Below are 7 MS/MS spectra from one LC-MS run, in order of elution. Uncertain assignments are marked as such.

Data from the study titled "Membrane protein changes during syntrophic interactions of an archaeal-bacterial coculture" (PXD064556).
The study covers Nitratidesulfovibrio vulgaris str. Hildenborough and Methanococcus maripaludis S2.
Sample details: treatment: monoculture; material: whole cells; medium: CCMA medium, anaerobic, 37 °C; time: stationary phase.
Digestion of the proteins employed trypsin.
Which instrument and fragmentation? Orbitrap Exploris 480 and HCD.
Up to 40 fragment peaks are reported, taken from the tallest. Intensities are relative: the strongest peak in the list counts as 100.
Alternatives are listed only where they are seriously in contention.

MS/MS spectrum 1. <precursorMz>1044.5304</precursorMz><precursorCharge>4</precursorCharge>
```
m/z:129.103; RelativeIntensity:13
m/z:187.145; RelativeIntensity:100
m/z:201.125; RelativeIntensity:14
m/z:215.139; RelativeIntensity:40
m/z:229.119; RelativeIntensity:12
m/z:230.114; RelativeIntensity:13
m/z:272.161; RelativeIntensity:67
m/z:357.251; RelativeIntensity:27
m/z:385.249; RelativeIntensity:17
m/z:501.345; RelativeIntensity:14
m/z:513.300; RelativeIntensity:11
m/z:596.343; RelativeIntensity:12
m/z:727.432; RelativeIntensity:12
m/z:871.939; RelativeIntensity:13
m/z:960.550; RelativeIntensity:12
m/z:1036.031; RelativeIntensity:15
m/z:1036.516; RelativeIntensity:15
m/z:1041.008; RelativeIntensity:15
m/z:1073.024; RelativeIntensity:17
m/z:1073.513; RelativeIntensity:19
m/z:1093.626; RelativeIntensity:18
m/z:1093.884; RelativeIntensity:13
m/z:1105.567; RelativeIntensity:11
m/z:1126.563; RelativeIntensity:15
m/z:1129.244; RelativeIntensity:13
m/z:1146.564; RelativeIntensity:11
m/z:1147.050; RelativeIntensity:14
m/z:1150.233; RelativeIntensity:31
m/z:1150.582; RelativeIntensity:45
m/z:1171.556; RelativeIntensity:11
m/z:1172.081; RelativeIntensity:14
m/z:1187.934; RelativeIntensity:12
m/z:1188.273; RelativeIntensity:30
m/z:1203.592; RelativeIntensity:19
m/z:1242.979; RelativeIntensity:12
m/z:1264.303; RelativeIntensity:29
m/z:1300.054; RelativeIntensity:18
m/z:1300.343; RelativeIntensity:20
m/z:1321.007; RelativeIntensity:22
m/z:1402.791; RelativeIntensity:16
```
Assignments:
  187.145 y(3) 2+
  501.345 y(4)
  871.939 y(14) 2+
  1073.024 y(18) 2+
  1146.564 y(19) 2+
  1203.592 y(20) 2+
  1126.563 y(29) 3+
  1150.233 y(30) 3+
  1187.934 y(31) 3+
  1264.303 y(33) 3+
  1321.007 y(35) 3+
  215.139 b(2)
  272.161 b(3)
  385.249 b(4)
  727.432 b(7)
  129.103 y(1)-H2O
  596.343 b(6)-H2O
  1150.582 b(22)-H2O 2+
  357.251 a(4)
  201.125 int TV
  230.114 int TQ
  1188.273 y(31) 3+ isotope
Likeliest peptide: TLGITQLAVAINKMDTVNFSEADYNEM(ox)KKM(ox)LGDQLLK (confidence 90%)
Modifications: oxidation on M27 and oxidation on M30
Error: -1.8 ppm
Organism: Methanococcus maripaludis
Residues whose order the peaks leave open: T1-L2, T5-Q6, V9-V17, S20-D23, Y24-D33, L35-K37

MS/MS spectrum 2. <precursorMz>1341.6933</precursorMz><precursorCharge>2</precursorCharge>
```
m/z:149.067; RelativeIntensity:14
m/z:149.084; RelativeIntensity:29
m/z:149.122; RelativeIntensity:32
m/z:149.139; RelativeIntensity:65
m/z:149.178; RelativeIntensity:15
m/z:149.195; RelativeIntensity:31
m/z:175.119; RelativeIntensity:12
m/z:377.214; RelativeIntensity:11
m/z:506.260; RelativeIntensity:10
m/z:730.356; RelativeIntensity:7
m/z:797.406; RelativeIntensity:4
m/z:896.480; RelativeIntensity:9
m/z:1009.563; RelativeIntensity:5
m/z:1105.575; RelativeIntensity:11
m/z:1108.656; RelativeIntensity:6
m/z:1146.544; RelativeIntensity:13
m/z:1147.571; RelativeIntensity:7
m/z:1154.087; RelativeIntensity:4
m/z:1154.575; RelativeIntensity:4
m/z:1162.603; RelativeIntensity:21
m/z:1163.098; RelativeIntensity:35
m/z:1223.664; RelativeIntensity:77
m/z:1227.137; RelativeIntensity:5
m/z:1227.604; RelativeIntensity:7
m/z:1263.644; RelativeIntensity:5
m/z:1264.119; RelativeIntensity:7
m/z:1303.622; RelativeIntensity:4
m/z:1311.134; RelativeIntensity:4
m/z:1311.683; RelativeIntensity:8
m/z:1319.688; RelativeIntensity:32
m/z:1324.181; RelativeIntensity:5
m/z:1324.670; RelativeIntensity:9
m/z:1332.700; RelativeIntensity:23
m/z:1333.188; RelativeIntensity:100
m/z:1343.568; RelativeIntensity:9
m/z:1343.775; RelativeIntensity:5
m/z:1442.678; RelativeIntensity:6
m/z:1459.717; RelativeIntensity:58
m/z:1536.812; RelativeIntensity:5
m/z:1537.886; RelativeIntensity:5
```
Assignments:
  175.119 y(1)
  377.214 y(3)
  506.260 y(4)
  1146.544 y(10)
  1459.717 y(13)
  730.356 y(13) 2+
  1105.575 y(20) 2+
  1162.603 y(21) 2+
  1227.137 y(22) 2+
  797.406 b(7)
  896.480 b(8)
  1009.563 b(9)
  1108.656 b(10)
  1223.664 b(11)
  1536.812 b(14)
  1442.678 y(13)-NH3
  1154.087 y(21)-NH3 2+
  1332.700 precursor-H2O 2+
  1333.188 precursor-NH3 2+
  1163.098 y(21) 2+ isotope
Likeliest peptide: TKENPVQVLVDALENSGPREETTR (confidence 99%)
Modifications: none
Error: +3.7 ppm
Organism: Methanococcus maripaludis
Residues whose order the peaks leave open: T1-K2, P5-Q7, A12-E14, N15-E20

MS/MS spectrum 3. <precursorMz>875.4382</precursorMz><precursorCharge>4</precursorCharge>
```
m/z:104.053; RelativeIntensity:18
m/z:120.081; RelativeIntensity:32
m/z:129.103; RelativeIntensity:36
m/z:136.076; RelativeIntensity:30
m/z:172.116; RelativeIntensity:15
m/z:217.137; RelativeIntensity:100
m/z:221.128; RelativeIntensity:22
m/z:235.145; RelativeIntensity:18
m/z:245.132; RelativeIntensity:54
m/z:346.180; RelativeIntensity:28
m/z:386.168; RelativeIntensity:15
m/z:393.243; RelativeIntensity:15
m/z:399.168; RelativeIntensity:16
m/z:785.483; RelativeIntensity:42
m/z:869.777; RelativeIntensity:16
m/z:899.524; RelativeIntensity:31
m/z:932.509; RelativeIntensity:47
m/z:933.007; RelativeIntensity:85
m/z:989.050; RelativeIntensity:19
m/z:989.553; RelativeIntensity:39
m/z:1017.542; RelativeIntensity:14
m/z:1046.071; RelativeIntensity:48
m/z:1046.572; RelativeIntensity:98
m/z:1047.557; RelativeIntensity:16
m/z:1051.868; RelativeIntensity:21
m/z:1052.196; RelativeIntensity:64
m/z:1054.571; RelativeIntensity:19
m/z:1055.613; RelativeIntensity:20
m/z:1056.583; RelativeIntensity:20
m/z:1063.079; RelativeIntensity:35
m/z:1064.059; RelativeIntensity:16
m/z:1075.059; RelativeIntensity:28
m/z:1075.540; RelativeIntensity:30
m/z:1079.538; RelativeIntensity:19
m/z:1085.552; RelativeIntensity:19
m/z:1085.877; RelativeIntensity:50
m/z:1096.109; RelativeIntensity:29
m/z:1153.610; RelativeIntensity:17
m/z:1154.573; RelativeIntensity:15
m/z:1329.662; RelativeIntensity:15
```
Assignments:
  785.483 y(7)
  393.243 y(7) 2+
  899.524 y(8)
  1055.613 y(10)
  1051.868 y(27) 3+
  1085.552 y(28) 3+
  245.132 b(2)
  346.180 b(3)
  129.103 y(1)-H2O
  1047.557 y(18)-NH3 2+
  217.137 a(2)
  399.168 int PWD
  104.053 imm(M)
  120.081 imm(F)
  136.076 imm(Y)
  1052.196 y(27) 3+ isotope
  1085.877 y(28) 3+ isotope
Likeliest peptide: MITPWDVSDDLDYKKTMEQFGVNPISEIVK (confidence 60%)

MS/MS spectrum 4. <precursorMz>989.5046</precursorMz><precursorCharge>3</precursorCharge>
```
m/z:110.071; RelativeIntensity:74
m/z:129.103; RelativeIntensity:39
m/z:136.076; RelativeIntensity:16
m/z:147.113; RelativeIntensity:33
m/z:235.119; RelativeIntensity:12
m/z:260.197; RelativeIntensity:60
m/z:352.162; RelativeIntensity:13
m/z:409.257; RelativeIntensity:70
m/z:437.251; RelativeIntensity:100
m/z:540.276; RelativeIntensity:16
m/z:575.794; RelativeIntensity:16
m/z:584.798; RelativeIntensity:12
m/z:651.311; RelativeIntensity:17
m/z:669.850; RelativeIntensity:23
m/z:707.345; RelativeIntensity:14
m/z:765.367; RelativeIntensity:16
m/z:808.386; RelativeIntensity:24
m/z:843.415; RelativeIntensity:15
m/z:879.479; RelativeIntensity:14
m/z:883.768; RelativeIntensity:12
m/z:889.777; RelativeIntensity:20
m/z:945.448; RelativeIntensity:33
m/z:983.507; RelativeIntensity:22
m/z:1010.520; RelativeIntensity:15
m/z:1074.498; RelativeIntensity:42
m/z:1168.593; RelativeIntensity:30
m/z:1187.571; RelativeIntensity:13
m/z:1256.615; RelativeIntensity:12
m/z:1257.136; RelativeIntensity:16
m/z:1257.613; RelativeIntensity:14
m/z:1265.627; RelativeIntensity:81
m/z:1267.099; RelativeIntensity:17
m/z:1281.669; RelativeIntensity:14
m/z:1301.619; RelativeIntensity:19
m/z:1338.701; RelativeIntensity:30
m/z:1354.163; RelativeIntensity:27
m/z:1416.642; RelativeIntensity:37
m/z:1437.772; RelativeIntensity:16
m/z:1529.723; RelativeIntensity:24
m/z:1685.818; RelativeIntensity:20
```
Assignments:
  147.113 y(1)
  260.197 y(2)
  707.345 y(6)
  808.386 y(7)
  945.448 y(8)
  1074.498 y(9)
  1187.571 y(10)
  1301.619 y(11)
  651.311 y(11) 2+
  1416.642 y(12)
  1529.723 y(13)
  765.367 y(13) 2+
  1685.818 y(15)
  843.415 y(15) 2+
  1265.627 y(23) 2+
  889.777 y(24) 3+
  437.251 b(4)
  879.479 b(8)
  1010.520 b(9)
  1168.593 b(11)
  584.798 b(11) 2+
  1281.669 b(12)
  1338.701 b(13)
  669.850 b(13) 2+
  1437.772 b(14)
  1354.163 b(25) 2+
  129.103 y(1)-H2O
  1256.615 y(23)-H2O 2+
  540.276 b(10)-H2O 2+
  575.794 b(11)-H2O 2+
  409.257 a(4)
  983.507 precursor-H2O 3+
  235.119 int HP
  110.071 imm(H)
Likeliest peptide: ISVHPTLMMSALGVIDNIEHTNSMDLK (confidence 99%)
Modifications: none
Error: +7.0 ppm
Organism: Methanococcus maripaludis
Residues whose order the peaks leave open: I1-V3, P5-M8, S10-A11, N22-D25

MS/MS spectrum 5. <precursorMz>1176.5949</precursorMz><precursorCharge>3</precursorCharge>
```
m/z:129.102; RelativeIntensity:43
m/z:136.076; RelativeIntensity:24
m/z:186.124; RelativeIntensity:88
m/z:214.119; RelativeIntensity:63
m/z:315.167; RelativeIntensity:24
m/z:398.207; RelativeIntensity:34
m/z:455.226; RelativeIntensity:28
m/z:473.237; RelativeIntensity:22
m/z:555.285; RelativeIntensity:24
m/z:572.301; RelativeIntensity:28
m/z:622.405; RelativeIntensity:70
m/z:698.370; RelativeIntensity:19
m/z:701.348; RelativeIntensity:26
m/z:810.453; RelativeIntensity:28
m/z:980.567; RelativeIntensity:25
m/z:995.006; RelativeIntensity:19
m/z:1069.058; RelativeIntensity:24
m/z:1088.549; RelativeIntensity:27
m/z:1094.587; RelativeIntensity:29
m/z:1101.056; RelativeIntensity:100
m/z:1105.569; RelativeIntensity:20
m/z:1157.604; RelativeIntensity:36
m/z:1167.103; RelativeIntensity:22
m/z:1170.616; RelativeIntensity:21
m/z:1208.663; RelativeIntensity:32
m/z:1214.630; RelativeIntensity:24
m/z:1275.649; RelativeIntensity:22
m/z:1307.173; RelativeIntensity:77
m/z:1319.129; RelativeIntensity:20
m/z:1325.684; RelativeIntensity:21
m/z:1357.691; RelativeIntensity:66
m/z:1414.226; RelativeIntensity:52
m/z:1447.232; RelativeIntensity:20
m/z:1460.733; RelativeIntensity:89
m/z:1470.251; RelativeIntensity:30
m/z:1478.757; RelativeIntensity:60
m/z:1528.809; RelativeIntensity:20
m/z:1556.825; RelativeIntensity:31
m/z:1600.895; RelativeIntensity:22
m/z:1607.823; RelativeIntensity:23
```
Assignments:
  622.405 y(5)
  980.567 y(9)
  1208.663 y(11)
  995.006 y(17) 2+
  1101.056 y(19) 2+
  1157.604 y(20) 2+
  1214.630 y(21) 2+
  1307.173 y(23) 2+
  1357.691 y(24) 2+
  1414.226 y(25) 2+
  1478.757 y(26) 2+
  1105.569 y(30) 3+
  214.119 b(2)
  315.167 b(3)
  473.237 b(5)
  572.301 b(6)
  701.348 b(7)
  129.102 y(1)-H2O
  1069.058 y(19)-CH4SO 2+
  1325.684 y(24)-CH4SO 2+
  1470.251 y(26)-NH3 2+
  398.207 b(4)-H2O
  455.226 b(5)-H2O
  555.285 b(6)-NH3
  186.124 a(2)
Likeliest peptide: NVTTGVELTGQNLPDFMM(ox)EILNNGGLMPHLKK (confidence 45%) / NVTTGVELTGQNLPDFM(ox)MEILNNGGLMPHLKK (confidence 45%)
The site of the modification is ambiguous.
Organism: Methanococcus maripaludis

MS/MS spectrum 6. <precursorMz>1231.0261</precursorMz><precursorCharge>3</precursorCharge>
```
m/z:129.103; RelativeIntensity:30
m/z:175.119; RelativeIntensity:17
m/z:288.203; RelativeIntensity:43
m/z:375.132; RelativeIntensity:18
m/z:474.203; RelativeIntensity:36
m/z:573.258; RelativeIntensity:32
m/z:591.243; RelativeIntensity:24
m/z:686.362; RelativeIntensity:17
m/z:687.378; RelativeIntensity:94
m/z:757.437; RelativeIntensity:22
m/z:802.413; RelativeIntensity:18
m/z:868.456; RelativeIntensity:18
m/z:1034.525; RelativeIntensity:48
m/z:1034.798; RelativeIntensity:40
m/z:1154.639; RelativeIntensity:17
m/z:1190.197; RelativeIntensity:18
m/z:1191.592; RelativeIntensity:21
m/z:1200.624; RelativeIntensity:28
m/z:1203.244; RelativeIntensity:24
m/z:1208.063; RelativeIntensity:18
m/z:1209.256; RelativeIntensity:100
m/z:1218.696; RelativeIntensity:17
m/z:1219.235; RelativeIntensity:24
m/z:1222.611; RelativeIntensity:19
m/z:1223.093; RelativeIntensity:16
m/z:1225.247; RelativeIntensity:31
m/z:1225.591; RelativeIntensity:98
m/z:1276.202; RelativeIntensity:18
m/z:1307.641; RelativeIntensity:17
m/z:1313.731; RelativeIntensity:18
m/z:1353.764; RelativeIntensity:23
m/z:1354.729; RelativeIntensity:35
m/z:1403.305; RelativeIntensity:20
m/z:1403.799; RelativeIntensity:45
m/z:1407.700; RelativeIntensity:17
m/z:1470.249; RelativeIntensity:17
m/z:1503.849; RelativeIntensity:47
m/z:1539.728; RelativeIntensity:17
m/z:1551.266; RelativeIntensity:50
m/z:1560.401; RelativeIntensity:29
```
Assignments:
  175.119 y(1)
  288.203 y(2)
  1200.624 y(11)
  1313.731 y(12)
  1353.764 y(26) 2+
  1403.305 y(27) 2+
  375.132 b(3)
  474.203 b(4)
  686.362 b(6)
  868.456 b(8)-H2O
  1403.799 y(27) 2+ isotope
Likeliest peptide: MENVVITVVGVDKPGIVAEVTKVLAQNSANIVDIR (confidence 90%)
Modifications: none
Error: +4.7 ppm
Organism: Methanococcus maripaludis
Residues whose order the peaks leave open: M1-N3, V5-I6, T7-V8, G10-V23, A25-D33

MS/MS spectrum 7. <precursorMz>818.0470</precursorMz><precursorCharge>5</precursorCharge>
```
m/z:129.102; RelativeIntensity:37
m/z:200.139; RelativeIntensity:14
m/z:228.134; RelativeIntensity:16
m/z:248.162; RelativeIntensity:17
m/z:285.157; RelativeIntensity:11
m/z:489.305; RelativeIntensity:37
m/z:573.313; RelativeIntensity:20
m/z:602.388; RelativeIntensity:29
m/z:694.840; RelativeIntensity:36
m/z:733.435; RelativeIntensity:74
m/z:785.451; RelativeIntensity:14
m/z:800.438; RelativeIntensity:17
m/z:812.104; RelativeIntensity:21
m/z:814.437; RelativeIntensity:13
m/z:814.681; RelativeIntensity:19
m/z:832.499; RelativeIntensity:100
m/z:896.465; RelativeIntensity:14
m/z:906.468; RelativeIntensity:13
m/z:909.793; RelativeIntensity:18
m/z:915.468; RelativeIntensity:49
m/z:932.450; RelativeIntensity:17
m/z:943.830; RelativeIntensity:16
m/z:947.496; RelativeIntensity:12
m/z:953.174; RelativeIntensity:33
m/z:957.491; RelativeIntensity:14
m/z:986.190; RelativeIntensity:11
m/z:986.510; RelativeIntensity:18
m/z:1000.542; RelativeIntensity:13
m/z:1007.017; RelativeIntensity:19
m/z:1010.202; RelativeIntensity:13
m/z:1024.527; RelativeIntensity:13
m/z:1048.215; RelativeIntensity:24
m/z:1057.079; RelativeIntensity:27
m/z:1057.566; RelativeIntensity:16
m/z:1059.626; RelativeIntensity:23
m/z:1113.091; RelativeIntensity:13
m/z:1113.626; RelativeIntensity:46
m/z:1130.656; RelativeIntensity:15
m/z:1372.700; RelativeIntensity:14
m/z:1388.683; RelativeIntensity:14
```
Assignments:
  248.162 y(2)
  489.305 y(5)
  602.388 y(6)
  733.435 y(7)
  832.499 y(8)
  1059.626 y(10)
  1130.656 y(11)
  1388.683 b(11)
  694.840 b(11) 2+
  896.465 b(23) 3+
  1372.700 b(24) 2+
  915.468 b(24) 3+
  953.174 b(25) 3+
  986.190 b(26) 3+
  129.102 y(1)-H2O
  1113.626 y(11)-NH3
  814.437 precursor-H2O 5+
  200.139 int NI-CO
  228.134 int NI
  285.157 int VAN
Likeliest peptide: GYEEKYEVYKVPFTEIANKEVGLGIVANIVMLGALTK (confidence 90%)
Modifications: none
Error: +4.6 ppm
Organism: Methanococcus maripaludis
Residues whose order the peaks leave open: G1-V11, P12-L23, N28-I29, G33-L35, T36-K37